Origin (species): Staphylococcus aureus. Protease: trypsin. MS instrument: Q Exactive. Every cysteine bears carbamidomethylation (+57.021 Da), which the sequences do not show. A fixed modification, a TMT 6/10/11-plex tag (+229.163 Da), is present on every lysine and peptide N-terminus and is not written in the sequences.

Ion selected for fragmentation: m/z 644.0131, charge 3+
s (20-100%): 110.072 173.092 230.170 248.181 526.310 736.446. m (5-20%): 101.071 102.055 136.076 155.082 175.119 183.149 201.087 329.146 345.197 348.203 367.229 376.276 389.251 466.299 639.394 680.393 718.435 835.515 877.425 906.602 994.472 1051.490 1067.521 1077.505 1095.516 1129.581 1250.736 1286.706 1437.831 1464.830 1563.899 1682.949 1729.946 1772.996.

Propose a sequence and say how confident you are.
AEQYSEGTVPLHTLR (99%)

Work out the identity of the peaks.
736.446 y6; 526.310 y4; 230.170 intact tag; 110.072 Imm-H; 175.119 y1; 101.071 Imm-Q; 639.394 y5; 1095.516 b8; 389.251 y3; 102.055 Imm-E; 1077.505 b8-H2O; 136.076 Imm-Y; 1067.521 a8; 835.515 y7; 348.203 int. PLH; 994.472 b7; 718.435 y6-H2O